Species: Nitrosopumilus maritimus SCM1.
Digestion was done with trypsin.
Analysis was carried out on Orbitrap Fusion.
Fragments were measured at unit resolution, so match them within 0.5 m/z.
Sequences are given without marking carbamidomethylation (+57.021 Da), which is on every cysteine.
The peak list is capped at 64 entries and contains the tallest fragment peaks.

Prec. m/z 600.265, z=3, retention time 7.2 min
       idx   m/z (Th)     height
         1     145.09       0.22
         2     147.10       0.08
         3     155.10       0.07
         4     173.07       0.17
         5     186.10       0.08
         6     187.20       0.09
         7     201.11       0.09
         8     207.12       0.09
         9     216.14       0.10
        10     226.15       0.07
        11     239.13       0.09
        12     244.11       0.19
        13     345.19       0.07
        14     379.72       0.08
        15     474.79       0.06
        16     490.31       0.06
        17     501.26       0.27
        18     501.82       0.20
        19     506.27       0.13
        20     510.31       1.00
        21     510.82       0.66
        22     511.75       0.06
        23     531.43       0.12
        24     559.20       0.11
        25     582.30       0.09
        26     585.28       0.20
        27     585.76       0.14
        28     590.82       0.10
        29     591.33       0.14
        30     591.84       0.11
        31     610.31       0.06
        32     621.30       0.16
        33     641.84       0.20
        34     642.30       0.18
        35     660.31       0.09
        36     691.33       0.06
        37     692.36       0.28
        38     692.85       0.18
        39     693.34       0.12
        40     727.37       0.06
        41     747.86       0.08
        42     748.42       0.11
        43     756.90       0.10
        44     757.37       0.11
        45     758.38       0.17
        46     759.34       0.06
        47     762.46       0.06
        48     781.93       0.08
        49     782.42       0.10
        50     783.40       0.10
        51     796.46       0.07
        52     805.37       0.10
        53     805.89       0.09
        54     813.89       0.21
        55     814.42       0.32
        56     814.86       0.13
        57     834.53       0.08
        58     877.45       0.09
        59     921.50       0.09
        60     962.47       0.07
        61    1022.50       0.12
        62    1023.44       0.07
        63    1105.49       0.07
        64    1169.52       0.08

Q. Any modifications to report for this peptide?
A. Yes, as follows: oxidation on M7.

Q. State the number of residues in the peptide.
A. A total of 15 residues.

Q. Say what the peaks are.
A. 147.10 is y1 +K, 506.27 is y4 +ACQ, 621.30 is y5 +D, 758.38 is y6 +H, 379.72 is y6(2+), 921.50 is y7 +Y, 1022.50 is y8 +T, 1169.52 is y9 +M[+15.9949], 585.28 is y9(2+), 641.84 is y10(2+) +L, 692.36 is y11(2+) +T, 756.90 is y12(2+) +E, 813.89 is y13(2+) +N, 173.07 is b2 +AT, 747.86 is y12-H2O(2+), 155.10 is b2-H2O, 145.09 is a2

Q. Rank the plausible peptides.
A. ATNETLM[+15.9949]TYHDACQK [0.99]

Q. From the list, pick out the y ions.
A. y1, y4, y5, y6, y7, y8, y9, y10, y11, y12 and y13.